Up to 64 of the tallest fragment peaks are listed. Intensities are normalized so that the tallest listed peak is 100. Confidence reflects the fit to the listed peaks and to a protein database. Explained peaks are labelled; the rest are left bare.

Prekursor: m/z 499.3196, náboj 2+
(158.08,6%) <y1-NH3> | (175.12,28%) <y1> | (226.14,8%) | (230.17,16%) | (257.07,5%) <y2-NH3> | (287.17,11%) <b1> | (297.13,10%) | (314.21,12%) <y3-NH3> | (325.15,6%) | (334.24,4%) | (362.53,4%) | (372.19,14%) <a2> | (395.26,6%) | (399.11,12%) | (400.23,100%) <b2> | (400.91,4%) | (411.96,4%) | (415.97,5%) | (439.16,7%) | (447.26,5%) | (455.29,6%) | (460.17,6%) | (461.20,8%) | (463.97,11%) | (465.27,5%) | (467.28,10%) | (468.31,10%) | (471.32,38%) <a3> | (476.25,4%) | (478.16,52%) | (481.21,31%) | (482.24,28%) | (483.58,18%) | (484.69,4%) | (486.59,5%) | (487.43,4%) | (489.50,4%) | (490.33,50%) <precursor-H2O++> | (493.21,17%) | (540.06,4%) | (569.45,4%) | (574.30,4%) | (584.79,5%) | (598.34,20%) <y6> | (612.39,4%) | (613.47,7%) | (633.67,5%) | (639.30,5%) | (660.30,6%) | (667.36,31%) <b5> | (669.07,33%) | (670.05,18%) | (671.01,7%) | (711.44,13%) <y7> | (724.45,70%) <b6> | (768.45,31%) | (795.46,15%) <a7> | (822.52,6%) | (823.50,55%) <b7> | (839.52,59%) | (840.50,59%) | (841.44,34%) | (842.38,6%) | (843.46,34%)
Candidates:
1. (tmt)-GLVPAGVR 0.95
Modifications: a TMT 6/10/11-plex tag on the N-terminus | Calculated mass: 996.6283 Da | Precursor mass error: -3.7 ppm | Backbone bonds with an ion: 5 of 7 | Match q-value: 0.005 | Precursor neutral mass: 996.625 Da | Stretches of unproven order: V3-A5

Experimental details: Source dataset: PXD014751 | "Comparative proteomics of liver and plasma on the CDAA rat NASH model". Sample organism: Rattus norvegicus. Recorded for this sample: strain: Han Wistar (RjHan:WI); time: 12 weeks on diet; diet: CDAA and CSAA animals mixed in one TMT plex. Digested with trypsin. Acquisition: CID on Orbitrap Fusion Lumos. Fragment m/z values are accurate only to about 0.5.